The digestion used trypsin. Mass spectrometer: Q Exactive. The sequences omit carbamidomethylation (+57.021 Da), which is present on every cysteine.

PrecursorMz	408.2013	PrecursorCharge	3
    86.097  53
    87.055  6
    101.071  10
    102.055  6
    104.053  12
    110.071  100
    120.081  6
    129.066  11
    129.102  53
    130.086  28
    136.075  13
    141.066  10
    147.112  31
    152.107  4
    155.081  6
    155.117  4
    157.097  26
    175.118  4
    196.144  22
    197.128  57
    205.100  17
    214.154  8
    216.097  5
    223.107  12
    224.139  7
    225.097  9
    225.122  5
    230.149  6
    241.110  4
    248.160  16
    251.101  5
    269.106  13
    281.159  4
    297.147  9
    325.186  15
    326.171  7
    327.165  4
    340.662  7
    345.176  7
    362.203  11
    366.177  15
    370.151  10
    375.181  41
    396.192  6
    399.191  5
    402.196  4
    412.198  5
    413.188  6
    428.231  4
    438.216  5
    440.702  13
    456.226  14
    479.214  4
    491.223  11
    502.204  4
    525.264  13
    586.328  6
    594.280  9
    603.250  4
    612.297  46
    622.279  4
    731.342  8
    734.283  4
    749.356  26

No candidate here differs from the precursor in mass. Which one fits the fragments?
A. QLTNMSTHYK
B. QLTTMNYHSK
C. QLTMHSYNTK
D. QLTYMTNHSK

C. Per candidate, the matched b and y ions number 3 for A, 3 for B, 9 for C and 3 for D.

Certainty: very high, 99%
Annotated peaks:
86.097	immonium L/I
87.055	immonium N
101.071	a1
104.053	immonium M
110.071	immonium H
129.102	y1-H2O
130.086	y1-NH3
136.075	immonium Y
147.112	y1
214.154	a2
216.097	int(NT)
223.107	int(SY-CO)
224.139	b2-H2O
225.097	int(HS)
225.122	b2-NH3
230.149	y2-H2O
241.110	int(MH-CO)
248.160	y2
251.101	int(SY)
269.106	int(MH)
297.147	b5-H2O(2+)
325.186	b3-H2O
326.171	b3-NH3
340.662	b6-H2O(2+)
345.176	y3-NH3
362.203	y3
366.177	y6-H2O(2+)
370.151	int(TMH)
375.181	y6(2+)
402.196	prec-H2O(3+)
440.702	y7(2+)
456.226	b4-H2O
479.214	b8-H2O(2+)
491.223	y8(2+)
502.204	int(HSYN)
525.264	y4
612.297	y5
731.342	y6-H2O
749.356	y6